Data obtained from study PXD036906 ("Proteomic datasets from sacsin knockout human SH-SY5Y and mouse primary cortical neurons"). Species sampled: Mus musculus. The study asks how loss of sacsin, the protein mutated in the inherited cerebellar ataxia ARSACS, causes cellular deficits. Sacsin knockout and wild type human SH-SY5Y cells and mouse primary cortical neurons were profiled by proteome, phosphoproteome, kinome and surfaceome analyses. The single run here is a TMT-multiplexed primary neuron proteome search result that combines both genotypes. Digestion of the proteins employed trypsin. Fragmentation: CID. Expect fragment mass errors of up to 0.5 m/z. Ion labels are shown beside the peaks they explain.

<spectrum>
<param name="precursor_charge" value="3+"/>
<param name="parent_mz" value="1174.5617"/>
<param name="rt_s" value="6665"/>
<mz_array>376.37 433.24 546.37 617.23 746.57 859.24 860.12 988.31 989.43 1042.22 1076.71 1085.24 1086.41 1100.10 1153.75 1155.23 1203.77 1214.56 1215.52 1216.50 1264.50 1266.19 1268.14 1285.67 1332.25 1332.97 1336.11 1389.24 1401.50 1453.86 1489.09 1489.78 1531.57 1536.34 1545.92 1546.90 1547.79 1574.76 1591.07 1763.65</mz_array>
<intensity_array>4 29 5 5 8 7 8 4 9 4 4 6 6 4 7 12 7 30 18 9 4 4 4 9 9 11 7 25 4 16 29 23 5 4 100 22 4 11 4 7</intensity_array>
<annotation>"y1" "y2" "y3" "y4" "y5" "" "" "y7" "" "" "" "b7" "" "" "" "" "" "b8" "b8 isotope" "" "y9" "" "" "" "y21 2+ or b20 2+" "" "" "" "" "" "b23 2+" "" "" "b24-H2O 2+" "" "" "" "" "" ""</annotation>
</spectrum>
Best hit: [+229.1629]-ILQDC[+57.0215]PEEPEAMNDEEQFEEIEAIGK[+229.1629]
Certainty: probable, 90%
PTMs: a TMT 6/10/11-plex tag on the N-terminus, carbamidomethylation on C5 and a TMT 6/10/11-plex tag on K26
Chemical formula: C145[13C]8H239N33[15N]2O55S2
Calculated mass: 3520.6631 Da
Intensity explained: 32%
Bonds covered: 9 of 25
Source protein: SEC14 domain and spectrin repeat-containing protein 1 (Sestd1, Q80UK0)
Taxon: Mus musculus
Observed mass: 3520.663 Da
Residues the ladder does not order: I1-E7, P9-Q17, F18-E19, E20-I21